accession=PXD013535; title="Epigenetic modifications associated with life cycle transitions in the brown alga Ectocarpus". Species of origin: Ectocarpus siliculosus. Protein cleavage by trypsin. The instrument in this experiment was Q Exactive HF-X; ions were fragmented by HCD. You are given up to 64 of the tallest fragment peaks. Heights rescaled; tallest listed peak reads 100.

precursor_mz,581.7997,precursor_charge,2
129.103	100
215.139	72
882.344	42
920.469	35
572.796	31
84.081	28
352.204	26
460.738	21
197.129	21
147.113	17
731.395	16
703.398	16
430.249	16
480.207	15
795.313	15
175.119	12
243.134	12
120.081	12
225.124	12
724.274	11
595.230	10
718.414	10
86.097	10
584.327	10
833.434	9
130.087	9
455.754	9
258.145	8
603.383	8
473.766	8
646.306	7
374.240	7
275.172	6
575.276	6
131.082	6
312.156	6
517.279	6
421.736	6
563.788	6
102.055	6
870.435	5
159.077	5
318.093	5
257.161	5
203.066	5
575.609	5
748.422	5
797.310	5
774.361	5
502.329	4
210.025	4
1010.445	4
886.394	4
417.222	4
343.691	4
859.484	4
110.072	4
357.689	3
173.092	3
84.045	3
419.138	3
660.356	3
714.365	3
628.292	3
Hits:
1. ELSDDTKVQK 0.99
Formula: C48H83N13O20
Calculated monoisotopic mass: 1161.5877 Da
Backbone bonds with an ion: 8 of 9
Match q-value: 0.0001
Measured neutral mass: 1161.585 Da
Residues the ladder does not order: T6-K7
Assigned peaks: y1-18 (129.103); a2 (215.139); y8 (920.469); parent-18^2 (572.796); K-17 immonium (84.081); y8^2 (460.738); y1 (147.113); b2 (243.134); b2-18 (225.124); y6 (718.414); L/I immonium (86.097); y7 (833.434); y1-17 (130.087); y2-17 (258.145); y5 (603.383); y3 (374.240); y2 (275.172); b3-18 (312.156); y9^2 (517.279); a1 (102.055); SDD internal (318.093); y2-18 (257.161); y7^2 (417.222); E-18 immonium (84.045); SDDT internal (419.138)